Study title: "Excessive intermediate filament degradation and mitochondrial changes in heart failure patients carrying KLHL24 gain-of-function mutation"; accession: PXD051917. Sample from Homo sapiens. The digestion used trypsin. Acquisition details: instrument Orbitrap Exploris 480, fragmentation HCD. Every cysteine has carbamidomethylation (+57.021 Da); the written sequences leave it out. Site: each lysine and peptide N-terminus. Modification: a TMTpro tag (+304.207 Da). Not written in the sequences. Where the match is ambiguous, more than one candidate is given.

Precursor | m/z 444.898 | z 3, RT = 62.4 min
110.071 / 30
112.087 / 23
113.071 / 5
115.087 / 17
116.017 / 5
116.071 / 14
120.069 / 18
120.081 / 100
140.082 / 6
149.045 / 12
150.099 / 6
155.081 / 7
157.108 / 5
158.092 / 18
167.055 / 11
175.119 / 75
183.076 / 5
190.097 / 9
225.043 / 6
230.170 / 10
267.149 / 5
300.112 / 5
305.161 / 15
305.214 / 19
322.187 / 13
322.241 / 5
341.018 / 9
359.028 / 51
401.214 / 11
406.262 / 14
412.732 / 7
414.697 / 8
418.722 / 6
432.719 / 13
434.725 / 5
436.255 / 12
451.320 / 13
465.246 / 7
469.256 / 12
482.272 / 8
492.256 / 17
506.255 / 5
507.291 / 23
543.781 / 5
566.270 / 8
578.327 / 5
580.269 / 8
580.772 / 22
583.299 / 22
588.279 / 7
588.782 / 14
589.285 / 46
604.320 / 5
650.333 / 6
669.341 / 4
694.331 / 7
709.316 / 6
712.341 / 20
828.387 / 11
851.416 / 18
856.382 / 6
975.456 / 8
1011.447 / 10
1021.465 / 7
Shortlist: {"CRENFFR": "high, 99%"}
PTMs: only the fixed ones; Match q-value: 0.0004
Annotated peaks: 112.087 Imm-R-NH3, 120.081 Imm-F, 157.108 y1-H2O, 158.092 y1-NH3, 175.119 y1, 305.161 y2-NH3, 305.214 cleaved tag, 322.187 y2, 432.719 b4^2+, 434.725 y6^2+, 465.246 b1, 469.256 y3, 506.255 b5^2+, 566.270 y4-NH3, 583.299 y4, 604.320 b2-NH3, 694.331 y5-H2O, 712.341 y5, 851.416 y6-NH3